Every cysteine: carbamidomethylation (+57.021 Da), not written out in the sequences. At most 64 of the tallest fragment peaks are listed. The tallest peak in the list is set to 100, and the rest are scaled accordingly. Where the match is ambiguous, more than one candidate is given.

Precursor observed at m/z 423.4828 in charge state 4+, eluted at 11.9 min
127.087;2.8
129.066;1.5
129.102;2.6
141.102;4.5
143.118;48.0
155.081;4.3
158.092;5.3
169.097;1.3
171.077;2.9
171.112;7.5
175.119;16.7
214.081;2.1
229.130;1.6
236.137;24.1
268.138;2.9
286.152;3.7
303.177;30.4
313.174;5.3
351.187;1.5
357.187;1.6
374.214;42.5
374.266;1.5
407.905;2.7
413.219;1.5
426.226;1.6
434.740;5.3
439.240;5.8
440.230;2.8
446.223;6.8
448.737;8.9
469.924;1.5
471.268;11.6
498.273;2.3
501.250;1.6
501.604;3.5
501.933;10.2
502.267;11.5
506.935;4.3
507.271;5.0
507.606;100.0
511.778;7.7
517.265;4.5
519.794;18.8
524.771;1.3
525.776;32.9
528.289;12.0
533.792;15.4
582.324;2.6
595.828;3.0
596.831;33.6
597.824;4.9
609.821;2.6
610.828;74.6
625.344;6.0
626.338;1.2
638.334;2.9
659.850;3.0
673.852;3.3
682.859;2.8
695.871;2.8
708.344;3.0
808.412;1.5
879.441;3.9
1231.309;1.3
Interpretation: GLP(ox)GERGRVGAPGPAGAR - favoured
Measured neutral mass: 1689.902 Da
Labelled peaks:
- y1, 175.119
- y3, 303.177
- y4, 374.214
- y5, 471.268
- y5²⁺, 236.137
- y6, 528.289
- y7, 625.344
- y7²⁺, 313.174
- y13³⁺, 407.905
- y15³⁺, 469.924
- y16³⁺, 507.606
- b2, 171.112
- b10²⁺, 498.273
- b11²⁺, 533.792
- b13²⁺, 610.828
- y1-NH3, 158.092
- y2-NH3, 229.130
- y3-NH3, 286.152
- y4-NH3, 357.187
- y15-NH3²⁺, 695.871
- a2, 143.118
- PG-CO internal, 127.087
- GA internal, 129.066
- AP-CO internal, 141.102
- PG internal, 155.081
- AP internal, 169.097
- P(ox)G internal, 171.077

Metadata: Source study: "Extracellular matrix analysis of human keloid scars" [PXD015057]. Origin (species): Homo sapiens. Sample details: material: dermis (de-epithelialized skin); extract: 4 M guanidine hydrochloride (integral ECM fraction). The sample was digested using trypsin. Acquired on Q Exactive.